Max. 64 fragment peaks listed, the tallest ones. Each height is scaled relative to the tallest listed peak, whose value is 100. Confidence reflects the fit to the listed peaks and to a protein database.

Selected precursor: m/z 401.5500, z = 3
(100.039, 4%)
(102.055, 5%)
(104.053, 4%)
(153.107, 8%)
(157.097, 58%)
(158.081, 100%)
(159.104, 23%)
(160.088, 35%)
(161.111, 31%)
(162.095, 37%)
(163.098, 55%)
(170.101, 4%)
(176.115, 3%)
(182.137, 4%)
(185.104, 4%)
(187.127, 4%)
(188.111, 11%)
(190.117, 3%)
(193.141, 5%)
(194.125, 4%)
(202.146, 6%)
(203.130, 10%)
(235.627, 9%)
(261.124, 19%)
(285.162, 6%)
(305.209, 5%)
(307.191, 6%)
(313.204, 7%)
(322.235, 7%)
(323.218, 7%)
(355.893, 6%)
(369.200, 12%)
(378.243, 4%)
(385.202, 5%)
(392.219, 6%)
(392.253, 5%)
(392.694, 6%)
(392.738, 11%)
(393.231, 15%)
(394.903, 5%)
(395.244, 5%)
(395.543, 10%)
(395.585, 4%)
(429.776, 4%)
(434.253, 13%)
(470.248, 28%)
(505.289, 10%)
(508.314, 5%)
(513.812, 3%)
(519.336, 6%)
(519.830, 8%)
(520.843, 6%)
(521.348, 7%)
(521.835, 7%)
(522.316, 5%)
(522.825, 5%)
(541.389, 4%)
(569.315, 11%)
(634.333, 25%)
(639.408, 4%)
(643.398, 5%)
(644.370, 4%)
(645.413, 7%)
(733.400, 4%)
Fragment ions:
m/z 369.200: y3
m/z 185.104: y3²⁺
m/z 470.248: y4
m/z 235.627: y4²⁺
m/z 569.315: y5
m/z 285.162: y5²⁺
m/z 385.202: y7²⁺
m/z 434.253: b1
m/z 505.289: b2
m/z 634.333: b3
m/z 733.400: b4
m/z 395.543: precursor-H2O³⁺
m/z 102.055: imm(E)
Potential peptides:
1) (itraq8)-EAEVTHGR (very likely)
Chemical formula: C43[13C]7H83N16[15N]O17 | Calculated monoisotopic mass: 1201.6358 Da | Precursor mass error: -6.3 ppm | Bonds covered: 5 of 7 | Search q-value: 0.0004 | Protein: Protein fucoxanthin chlorophyll a/c protein (Lhcx2, B7FR60) | Residues: 59-66 | Organism: Phaeodactylum tricornutum | Residues whose order the peaks leave open: H6-R8

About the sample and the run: Taxon: Phaeodactylum tricornutum. The sample: material: cells. Digestion of the proteins employed trypsin. Acquired on LTQ Orbitrap Velos.